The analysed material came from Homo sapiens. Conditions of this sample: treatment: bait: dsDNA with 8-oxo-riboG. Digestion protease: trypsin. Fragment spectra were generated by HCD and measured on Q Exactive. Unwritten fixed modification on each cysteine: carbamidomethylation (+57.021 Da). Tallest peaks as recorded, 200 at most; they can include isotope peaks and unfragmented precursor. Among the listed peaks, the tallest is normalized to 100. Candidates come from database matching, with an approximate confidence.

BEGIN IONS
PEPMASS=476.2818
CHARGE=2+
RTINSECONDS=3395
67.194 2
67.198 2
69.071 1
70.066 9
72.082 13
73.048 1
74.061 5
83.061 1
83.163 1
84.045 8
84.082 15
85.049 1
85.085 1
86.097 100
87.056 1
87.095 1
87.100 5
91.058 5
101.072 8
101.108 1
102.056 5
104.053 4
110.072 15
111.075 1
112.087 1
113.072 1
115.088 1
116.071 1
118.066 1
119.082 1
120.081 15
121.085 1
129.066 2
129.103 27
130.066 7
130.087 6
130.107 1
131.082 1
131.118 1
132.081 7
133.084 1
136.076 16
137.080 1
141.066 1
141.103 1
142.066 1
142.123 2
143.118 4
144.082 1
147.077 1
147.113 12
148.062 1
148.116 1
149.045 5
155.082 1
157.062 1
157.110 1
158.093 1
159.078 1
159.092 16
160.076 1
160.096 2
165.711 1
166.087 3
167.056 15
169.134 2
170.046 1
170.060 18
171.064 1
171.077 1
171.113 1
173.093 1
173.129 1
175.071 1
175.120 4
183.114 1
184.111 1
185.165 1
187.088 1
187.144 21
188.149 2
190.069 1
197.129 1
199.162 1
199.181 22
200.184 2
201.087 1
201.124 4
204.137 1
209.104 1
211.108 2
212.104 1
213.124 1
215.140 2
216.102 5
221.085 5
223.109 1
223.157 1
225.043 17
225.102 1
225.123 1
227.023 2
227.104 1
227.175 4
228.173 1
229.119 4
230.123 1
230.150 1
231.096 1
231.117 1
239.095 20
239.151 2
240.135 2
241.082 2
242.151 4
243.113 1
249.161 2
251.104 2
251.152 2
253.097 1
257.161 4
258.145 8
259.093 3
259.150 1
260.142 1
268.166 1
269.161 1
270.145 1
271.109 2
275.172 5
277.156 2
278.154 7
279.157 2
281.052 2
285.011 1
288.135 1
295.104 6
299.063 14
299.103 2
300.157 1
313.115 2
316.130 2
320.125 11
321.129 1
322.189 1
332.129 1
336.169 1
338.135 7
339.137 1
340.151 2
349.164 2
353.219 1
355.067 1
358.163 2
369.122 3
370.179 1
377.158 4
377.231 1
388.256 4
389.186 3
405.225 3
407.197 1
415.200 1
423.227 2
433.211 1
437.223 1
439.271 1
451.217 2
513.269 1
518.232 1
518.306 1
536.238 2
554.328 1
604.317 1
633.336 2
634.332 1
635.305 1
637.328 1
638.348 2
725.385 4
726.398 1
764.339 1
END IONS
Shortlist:
1. LLSSYLQK | fairly high
Precursor error: +5.6 ppm; Backbone bonds with an ion: 5 of 7; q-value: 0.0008; Protein match: Thymidylate kinase (DTYMK, P23919); Precursor neutral mass: 950.549 Da
Fragment matches:
84.045: imm(Q-NH3)
84.082: imm(K-NH3)
85.049: imm(Q-NH3) M+1
85.085: imm(K-NH3) M+1
86.097: imm(L/I)
87.100: imm(L/I) M+1
101.072: imm(Q)
101.108: imm(K)
129.103: y1-H2O
130.087: y1-NH3
130.107: y1-H2O M+1
136.076: imm(Y)
137.080: imm(Y) M+1
147.113: y1
148.116: y1 M+1
199.181: a2
200.184: a2 M+1
227.175: b2
257.161: y2-H2O
258.145: y2-NH3
259.150: y2-NH3 M+1
275.172: y2
320.125: SSY-H2O internal
321.129: SSY-H2O internal M+1
338.135: SSY internal
339.137: SSY internal M+1
388.256: y3
451.217: LSSY internal
638.348: y5
725.385: y6